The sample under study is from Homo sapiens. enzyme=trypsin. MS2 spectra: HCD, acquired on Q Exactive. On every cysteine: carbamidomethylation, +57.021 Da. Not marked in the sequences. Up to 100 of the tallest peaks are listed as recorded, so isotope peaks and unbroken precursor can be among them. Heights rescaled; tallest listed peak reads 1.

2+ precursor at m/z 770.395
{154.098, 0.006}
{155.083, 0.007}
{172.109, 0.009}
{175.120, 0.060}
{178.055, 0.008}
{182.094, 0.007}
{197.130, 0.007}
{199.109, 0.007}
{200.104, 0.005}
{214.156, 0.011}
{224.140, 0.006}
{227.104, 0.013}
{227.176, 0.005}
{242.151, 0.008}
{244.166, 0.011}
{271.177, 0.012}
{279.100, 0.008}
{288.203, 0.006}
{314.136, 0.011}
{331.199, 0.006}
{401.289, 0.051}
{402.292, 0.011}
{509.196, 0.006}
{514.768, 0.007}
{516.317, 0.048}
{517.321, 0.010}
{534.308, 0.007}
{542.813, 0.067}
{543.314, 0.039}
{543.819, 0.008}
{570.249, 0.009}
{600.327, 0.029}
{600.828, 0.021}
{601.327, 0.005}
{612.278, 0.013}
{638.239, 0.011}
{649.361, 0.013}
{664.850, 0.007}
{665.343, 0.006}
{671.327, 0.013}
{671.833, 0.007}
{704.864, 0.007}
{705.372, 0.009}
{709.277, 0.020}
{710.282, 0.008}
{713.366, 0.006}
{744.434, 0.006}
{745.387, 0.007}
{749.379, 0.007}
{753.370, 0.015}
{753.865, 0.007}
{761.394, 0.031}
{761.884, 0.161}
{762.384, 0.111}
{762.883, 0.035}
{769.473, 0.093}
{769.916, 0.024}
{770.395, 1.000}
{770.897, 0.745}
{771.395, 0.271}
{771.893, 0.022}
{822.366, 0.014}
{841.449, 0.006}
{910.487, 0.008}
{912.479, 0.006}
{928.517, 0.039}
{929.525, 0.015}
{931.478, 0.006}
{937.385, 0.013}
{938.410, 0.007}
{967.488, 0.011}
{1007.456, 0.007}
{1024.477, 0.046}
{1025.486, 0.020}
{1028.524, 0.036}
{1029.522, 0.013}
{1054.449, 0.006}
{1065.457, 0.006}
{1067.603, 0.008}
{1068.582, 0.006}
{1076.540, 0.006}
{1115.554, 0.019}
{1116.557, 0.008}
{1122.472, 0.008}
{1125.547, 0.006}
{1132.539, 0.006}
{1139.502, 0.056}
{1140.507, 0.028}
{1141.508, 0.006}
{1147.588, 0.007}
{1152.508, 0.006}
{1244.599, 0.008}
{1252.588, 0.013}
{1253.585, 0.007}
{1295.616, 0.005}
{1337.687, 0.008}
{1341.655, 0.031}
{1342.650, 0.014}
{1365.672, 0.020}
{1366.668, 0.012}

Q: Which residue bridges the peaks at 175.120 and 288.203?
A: The peaks are 113.083 apart, matching leucine or isoleucine (L/I) with residue mass 113.084.

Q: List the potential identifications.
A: NPEDRPSLDDIIR (firm)

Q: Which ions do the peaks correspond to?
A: 175.120: y1 | 199.109: int(PE-CO) | 227.104: int(PE) | 227.176: int(II) | 271.177: y2-NH3 | 288.203: y2 | 401.289: y3 | 402.292: y3 13C | 516.317: y4 | 517.321: y4 13C | 542.813: y9++ | 543.314: y9++ 13C | 543.819: y9++ 13C2 | 600.327: y10++ | 600.828: y10++ 13C | 601.327: y10++ 13C2 | 612.278: b5 | 664.850: y11++ | 704.864: y12-NH3++ | 705.372: y12-NH3++ 13C | 744.434: y6 | 761.394: precursor-H2O++ | 761.884: precursor-NH3++ | 762.384: precursor-NH3++ 13C | 762.883: precursor-NH3++ 13C2 | 770.395: precursor++ | 770.897: precursor++ 13C | 771.395: precursor++ 13C2 | 771.893: precursor++ 13C3 | 928.517: y8 | 929.525: y8 13C | 1007.456: b9-NH3 | 1024.477: b9 | 1025.486: b9 13C | 1122.472: b10-NH3 | 1139.502: b10 | 1140.507: b10 13C | 1141.508: b10 13C2 | 1252.588: b11 | 1253.585: b11 13C | 1365.672: b12 | 1366.668: b12 13C

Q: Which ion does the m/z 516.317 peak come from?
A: The peak at m/z 516.317 is y4: the last 4 residues (DIIR), charge 1+.

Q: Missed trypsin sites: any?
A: There are none.